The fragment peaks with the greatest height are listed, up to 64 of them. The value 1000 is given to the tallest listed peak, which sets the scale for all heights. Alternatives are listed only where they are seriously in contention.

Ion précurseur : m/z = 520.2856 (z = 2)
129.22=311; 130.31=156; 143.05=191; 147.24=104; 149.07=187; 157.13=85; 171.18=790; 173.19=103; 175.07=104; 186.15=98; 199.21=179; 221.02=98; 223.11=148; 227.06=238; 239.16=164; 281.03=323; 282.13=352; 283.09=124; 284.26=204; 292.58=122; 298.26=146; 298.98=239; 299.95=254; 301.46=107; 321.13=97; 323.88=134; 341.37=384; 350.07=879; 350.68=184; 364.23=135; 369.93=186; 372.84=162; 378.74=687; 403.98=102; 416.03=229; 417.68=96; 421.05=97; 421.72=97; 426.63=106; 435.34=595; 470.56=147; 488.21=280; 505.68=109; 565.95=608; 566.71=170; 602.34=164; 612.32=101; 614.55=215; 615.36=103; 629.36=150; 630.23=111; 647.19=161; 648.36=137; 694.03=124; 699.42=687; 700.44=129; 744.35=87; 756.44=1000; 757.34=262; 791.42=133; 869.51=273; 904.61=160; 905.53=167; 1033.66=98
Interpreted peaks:
175.07,y1+
488.21,y4+
602.34,y5+
699.42,y6+
350.07,y6++
756.44,y7+
378.74,y7++
869.51,y8+
435.34,y8++
171.18,b2+
284.26,b3+
341.37,b4+
157.13,y1-H2O+
700.44,y6+ isotope
757.34,y7+ isotope
Top hit: VALGPNGQQR
Confidence: 99%
PTMs: none
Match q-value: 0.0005
Precursor neutral mass: 1038.557 Da
Order taken from the database: V1-A2, G7-Q9

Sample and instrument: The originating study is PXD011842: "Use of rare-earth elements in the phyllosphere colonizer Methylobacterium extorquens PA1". The material is from Methylorubrum extorquens PA1. Experimental condition: strain: PA1; material: bacterial cells. The digest was prepared with trypsin. The instrument in this experiment was Orbitrap Fusion; ions were fragmented by HCD. The fragment scans are low resolution (about ±0.5 m/z).